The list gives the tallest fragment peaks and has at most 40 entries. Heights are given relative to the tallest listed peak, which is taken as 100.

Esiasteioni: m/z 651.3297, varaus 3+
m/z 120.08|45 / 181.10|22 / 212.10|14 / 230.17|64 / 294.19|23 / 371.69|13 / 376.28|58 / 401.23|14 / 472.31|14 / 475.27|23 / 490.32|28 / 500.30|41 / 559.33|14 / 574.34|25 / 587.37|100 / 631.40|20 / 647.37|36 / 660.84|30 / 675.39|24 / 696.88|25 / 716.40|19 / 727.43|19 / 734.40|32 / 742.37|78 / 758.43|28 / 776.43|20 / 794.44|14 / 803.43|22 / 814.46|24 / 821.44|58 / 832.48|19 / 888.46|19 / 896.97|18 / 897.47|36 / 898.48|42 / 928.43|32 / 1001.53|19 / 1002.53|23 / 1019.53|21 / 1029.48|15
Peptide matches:
1) [TMT6plex]-ASSVTTFTGEPNVC[Carbamidomethyl]PR (highly likely, 90%)
Mods: a TMT 6/10/11-plex tag on the N-terminus and carbamidomethylation on C14
Elemental formula: C80[13C]4H135N22[15N]O28S
Theoretical neutral mass: 1950.9672 Da
Bond coverage: 7 of 15
From protein: Cysteine-rich protein 2 (CRIP2, A0ABI7X408)
Taxon: Felis catus
Precursor neutral mass: 1950.967 Da
Order not shown by the fragments: A1-S3, G9-E10, P11-R16
Fragment ions:
y6 742.37
tag ion 230.17
imm F 120.08
y8 928.43
b6-H2O 758.43
b4 574.34
b5 675.39
b3 475.27
b6 776.43
y9 1029.48
y6^2 371.69

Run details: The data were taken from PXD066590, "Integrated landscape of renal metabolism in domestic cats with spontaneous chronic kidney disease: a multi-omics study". The material is from Felis catus. Recorded for this sample: material: kidney medulla. The digestion used trypsin. Source instrument: Orbitrap Fusion Lumos.